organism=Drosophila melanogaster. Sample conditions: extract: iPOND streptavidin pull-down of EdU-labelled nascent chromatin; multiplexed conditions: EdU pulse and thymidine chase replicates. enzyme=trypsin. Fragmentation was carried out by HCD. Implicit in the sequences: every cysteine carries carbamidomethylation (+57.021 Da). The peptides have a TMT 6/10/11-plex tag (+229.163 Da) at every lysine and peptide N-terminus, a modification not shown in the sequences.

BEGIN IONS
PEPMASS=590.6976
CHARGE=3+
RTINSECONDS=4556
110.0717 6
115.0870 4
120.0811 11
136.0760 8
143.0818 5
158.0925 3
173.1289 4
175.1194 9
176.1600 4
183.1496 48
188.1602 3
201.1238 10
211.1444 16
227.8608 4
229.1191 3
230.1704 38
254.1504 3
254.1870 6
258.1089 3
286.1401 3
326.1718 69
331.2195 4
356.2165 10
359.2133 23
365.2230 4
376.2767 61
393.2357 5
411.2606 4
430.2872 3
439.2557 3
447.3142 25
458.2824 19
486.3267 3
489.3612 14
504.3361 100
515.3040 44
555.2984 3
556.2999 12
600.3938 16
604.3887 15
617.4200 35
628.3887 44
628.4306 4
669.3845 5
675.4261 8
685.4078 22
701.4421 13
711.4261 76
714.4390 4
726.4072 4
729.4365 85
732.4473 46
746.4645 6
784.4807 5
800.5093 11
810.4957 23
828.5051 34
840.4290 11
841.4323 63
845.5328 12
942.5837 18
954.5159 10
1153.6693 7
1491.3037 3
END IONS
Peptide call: EVGLTVPLDLGAK (0.99)
Modifications: only the fixed ones
Molecular formula: C75[13C]8H142N16[15N]2O23
Calculated monoisotopic mass: 1769.0704 Da
Precursor error: +0.3 ppm
Share of listed intensity explained: 77%
Bond coverage: 12 of 12
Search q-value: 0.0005
Measured neutral mass: 1769.071 Da
Annotation: 173.1289 internal TV-CO, 183.1496 internal PL-CO, 201.1238 internal TV, 211.1444 internal PL, 229.1191 internal LD, 230.1704 whole tag, 286.1401 internal DLG, 326.1718 internal PLD, 331.2195 a1, 359.2133 b1, 376.2767 y1, 411.2606 internal LTVP, 430.2872 a2, 439.2557 internal PLDL, 447.3142 y2, 458.2824 b2, 486.3267 y3-H2O, 504.3361 y3, 515.3040 b3, 600.3938 y4-NH3, 617.4200 y4, 628.3887 b4, 701.4421 a5, 711.4261 b5-H2O, 714.4390 y5-H2O, 729.4365 b5, 732.4473 y5, 800.5093 a6, 810.4957 b6-H2O, 828.5051 b6, 845.5328 y6, 942.5837 y7, 1153.6693 b9